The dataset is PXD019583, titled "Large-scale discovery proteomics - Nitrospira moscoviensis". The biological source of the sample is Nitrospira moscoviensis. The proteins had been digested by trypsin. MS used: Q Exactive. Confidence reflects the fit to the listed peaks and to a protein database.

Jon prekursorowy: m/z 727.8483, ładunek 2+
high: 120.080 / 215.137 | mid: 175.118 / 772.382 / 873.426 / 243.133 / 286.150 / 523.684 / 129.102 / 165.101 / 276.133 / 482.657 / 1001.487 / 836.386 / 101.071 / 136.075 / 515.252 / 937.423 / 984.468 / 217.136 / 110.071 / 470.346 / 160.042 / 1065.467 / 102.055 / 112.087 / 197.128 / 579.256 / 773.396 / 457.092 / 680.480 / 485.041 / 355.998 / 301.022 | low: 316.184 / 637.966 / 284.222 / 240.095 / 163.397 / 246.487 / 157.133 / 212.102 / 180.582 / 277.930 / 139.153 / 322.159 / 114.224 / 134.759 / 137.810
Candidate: ELFQTGTVQEM(ox)R (99%)
PTMs: oxidation on M11; Formula: C61H99N17O22S; Calculated mass: 1453.6871 Da; Error: -3.5 ppm; Intensity explained: 38%; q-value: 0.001; Taxon: Nitrospira moscoviensis; Precursor neutral mass: 1453.682 Da
Ion assignments: y1 = 175.118, y2 = 322.159, y4 = 579.256, y7 = 836.386, y8 = 937.423, b2 = 243.133, y4-CH4SO = 515.252, a1 = 102.055, a2 = 215.137, immonium Q = 101.071, immonium R-NH3 = 112.087, immonium F = 120.080